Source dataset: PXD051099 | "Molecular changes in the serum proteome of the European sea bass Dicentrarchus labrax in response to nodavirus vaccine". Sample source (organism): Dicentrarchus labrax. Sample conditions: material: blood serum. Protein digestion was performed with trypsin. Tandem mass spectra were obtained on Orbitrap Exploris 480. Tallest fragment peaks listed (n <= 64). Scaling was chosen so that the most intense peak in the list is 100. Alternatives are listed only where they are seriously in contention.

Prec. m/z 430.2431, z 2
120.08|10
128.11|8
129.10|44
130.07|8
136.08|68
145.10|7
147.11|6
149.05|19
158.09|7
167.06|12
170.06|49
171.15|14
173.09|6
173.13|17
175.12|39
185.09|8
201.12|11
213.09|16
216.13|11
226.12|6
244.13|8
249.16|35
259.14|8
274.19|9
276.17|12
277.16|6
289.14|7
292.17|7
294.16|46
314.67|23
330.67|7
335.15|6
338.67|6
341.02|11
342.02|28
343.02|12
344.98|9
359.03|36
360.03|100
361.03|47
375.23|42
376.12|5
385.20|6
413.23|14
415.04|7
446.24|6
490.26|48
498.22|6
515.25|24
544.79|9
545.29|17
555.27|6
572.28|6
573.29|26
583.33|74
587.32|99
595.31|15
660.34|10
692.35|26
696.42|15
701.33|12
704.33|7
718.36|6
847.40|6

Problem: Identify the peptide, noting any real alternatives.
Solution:
1. YLGITHR (prob. 0.85)

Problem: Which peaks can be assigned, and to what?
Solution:
ion	m/z
Y immonium	136.08
y1-NH3+	158.09
y1+	175.12
a2+	249.16
b2-H2O+	259.14
b2+	277.16
y5++	292.17
y3+	413.23
y5+	583.33
y6+	696.42

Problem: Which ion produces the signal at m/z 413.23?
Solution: m/z 413.23 is y3+: the last 3 residues (THR), charge 1+.

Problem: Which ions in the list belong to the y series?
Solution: y1, y3, y5 and y6.

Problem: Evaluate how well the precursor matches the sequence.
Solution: A theoretical m/z of 430.2429 puts the error at +0.5 ppm.